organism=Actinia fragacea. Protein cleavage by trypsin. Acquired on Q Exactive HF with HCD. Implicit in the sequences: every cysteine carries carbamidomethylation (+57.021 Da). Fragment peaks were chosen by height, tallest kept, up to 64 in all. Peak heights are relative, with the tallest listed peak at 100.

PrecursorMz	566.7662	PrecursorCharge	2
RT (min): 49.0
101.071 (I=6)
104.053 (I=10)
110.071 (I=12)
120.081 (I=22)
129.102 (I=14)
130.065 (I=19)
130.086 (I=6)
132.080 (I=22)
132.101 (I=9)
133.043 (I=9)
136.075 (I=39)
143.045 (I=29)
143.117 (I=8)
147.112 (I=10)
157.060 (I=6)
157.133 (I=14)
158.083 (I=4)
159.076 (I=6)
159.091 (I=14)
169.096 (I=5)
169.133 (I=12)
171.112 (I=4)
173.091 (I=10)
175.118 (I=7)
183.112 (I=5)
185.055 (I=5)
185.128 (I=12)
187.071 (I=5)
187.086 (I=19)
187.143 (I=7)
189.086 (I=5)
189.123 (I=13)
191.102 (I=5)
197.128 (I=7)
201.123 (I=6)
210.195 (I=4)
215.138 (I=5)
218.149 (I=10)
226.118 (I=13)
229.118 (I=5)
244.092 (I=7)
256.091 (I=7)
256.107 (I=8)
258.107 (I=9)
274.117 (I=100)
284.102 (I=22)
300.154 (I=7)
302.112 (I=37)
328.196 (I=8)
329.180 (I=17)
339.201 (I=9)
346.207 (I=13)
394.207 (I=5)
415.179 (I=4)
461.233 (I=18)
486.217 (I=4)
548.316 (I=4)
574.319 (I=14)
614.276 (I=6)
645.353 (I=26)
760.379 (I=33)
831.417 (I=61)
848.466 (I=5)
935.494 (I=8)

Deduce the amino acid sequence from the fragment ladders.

A neutral mass of 1131.518 Da follows from the precursor at m/z 566.7662 with charge 2+.

y ladder, read from the C-terminal end, beginning with water plus a proton (19.018):
y1 147.112: +128.094 = K
y2 218.149: +71.037 = A
y3 346.207: +128.058 = Q
y4 461.233: +115.026 = D
y5 574.319: +113.086 = L/I
y6 645.353: +71.034 = A
y7 760.379: +115.026 = D
y8 831.417: +71.038 = A
Going from the last y ion to the whole peptide (MH+): 301.11 = possibly D + W (order not shown)

What the steps support is <301.11>ADALDQAK; they leave the rest open. I and L are not distinguished.

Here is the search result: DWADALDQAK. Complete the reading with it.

DW accounts for the 301.11 gap (calc. 301.106).
Whole peptide: calculated 1131.520 Da, measured 1131.518.

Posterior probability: 99%
Matched peaks: 147.112 y1 +K | 218.149 y2 +A | 346.207 y3 +Q | 461.233 y4 +D | 574.319 y5 +L | 645.353 y6 +A | 760.379 y7 +D | 831.417 y8 +A | 302.112 b2 +DW | 129.102 y1-H2O | 130.086 y1-NH3 | 201.123 y2-NH3 | 328.196 y3-H2O | 329.180 y3-NH3 | 284.102 b2-H2O | 274.117 a2 | 157.133 AL-CO internal | 159.076 AD-CO internal | 185.128 AL internal | 187.071 AD internal | 229.118 LD internal | 244.092 DQ internal | 258.107 ADA internal | 300.154 DAL internal | 415.179 DALD internal | 101.071 immonium Q | 159.091 immonium W